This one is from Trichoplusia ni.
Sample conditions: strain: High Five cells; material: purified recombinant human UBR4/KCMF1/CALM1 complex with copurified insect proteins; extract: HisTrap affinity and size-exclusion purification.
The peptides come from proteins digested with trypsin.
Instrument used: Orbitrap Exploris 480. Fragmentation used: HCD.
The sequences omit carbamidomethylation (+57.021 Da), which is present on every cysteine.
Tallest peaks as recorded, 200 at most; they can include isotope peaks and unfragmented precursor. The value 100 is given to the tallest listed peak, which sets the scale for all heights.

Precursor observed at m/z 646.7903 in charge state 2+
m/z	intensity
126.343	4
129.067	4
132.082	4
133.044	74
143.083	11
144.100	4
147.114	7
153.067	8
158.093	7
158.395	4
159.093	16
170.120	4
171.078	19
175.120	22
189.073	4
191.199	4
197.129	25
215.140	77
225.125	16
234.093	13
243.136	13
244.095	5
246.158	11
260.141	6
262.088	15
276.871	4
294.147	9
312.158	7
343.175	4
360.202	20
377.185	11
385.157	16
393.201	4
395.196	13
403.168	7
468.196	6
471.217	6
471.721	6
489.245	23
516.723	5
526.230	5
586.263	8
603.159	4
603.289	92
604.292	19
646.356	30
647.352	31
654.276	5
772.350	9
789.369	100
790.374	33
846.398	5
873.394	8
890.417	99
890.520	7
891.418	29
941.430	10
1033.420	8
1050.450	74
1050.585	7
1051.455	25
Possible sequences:
1) ELCTWNENAR [very strong, 99%]
Modifications: only the fixed ones
Calculated monoisotopic mass: 1291.5615 Da
Intensity explained: 75%
Backbone bonds with an ion: 8 of 9
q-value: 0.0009
Source protein: Uncharacterized protein LOC113496134 (LOC113496134, A0A7E5VRY9)
Interpreted peaks: 133.044 immonium C(cam) | 158.093 y1-NH3 | 159.093 immonium W | 175.120 y1 | 215.140 a2 | 225.125 b2-H2O | 234.093 internal CT-CO | 243.136 b2 | 244.095 internal NE | 246.158 y2 | 262.088 internal CT | 343.175 y3-NH3 | 360.202 y3 | 385.157 b3-H2O | 403.168 b3 | 489.245 y4 | 516.723 y8-H2O++ | 586.263 y5-NH3 | 603.289 y5 | 604.292 y5 iso1 | 772.350 y6-NH3 | 789.369 y6 | 790.374 y6 iso1 | 873.394 y7-NH3 | 890.417 y7 | 891.418 y7 iso1 | 1033.420 y8-NH3 | 1050.450 y8 | 1051.455 y8 iso1